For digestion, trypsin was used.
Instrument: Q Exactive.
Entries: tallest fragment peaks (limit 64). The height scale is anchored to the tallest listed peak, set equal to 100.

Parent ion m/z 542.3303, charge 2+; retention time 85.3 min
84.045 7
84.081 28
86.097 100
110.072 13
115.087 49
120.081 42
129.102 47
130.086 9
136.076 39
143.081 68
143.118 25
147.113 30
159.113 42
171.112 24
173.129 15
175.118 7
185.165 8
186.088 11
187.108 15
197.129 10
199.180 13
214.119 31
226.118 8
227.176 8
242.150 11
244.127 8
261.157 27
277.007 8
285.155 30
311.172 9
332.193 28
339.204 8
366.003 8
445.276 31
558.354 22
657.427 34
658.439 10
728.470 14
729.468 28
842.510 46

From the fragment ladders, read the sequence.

The precursor ion (m/z 542.3303, charge 2+) has a neutral mass of 1082.646 Da.

The y-ion series, read from the C-terminus, with a start of 19.018 (water plus a proton):
y1 147.113: +128.095 = K
y2 261.157: +114.044 = N
y3 332.193: +71.036 = A
y4 445.276: +113.083 = L/I
y5 558.354: +113.078 = L/I
y6 657.427: +99.073 = V
y7 728.470: +71.043 = A
y8 842.510: +114.040 = N
From the last y ion up to MH+: 241.14 = a gap, perhaps L/I + Q

b series | from N-terminus | start H+ (1.007):
b2 143.081: +142.074 = a gap consistent with A + A
b3 242.150: +99.069 = V

Putting the steps together: <142.074>VNAVLLANK. This is not a full sequence. Leu and Ile weigh the same, so both are written L.

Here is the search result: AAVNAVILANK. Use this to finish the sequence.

AA weighs 142.074, for the gap of 142.074.
The peptide's calculated mass is 1082.645 Da.

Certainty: 99%
Assignments:
147.113,y1 +K
261.157,y2 +N
332.193,y3 +A
445.276,y4 +L
558.354,y5 +I
657.427,y6 +V
728.470,y7 +A
842.510,y8 +N
143.081,b2 +AA
242.150,b3 +V
129.102,y1-H2O
130.086,y1-NH3
244.127,y2-NH3
115.087,a2
143.118,AV-CO internal
171.112,AV internal
186.088,NA internal
199.180,IL-CO internal
214.119,VN internal
227.176,IL internal
285.155,AVN internal
84.081,K-NH3 immonium
86.097,L/I immonium